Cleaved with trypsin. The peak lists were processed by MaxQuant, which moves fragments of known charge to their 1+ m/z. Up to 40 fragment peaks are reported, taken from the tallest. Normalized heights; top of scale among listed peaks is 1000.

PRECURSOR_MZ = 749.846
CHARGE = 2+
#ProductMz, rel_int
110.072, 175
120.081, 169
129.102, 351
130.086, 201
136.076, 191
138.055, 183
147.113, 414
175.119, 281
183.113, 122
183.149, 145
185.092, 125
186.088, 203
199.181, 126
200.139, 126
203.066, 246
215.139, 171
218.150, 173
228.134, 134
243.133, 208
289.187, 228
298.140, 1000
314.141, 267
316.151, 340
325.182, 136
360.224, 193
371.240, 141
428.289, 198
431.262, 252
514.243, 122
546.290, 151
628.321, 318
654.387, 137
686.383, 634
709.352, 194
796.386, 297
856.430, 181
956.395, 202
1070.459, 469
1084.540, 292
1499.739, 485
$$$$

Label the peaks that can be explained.
m/z 129.102: y1-H2O
m/z 130.086: y1-NH3
m/z 136.076: imm. Y
m/z 147.113: y1
m/z 200.139: y2-H2O
m/z 203.066: b2
m/z 218.150: y2
m/z 228.134: int. LN
m/z 289.187: y3
m/z 298.140: b3-H2O
m/z 316.151: b3
m/z 360.224: y4
m/z 431.262: y5
m/z 546.290: y6
m/z 709.352: y7
m/z 796.386: y8
m/z 1070.459: y10

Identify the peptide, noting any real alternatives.
DSLLNC(cam)SYDAAAAK
P(correct): 99%

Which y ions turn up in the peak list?
y1, y2, y3, y4, y5, y6, y7, y8 and y10.

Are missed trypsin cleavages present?
Zero.

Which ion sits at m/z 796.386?
The signal at m/z 796.386 is annotated y8: the last 8 residues (SYDAAAAK), charge 1+.

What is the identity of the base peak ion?
At m/z 298.140: b3-H2O, corresponding to the first 3 residues (DSL), charge 1+ after loss of water.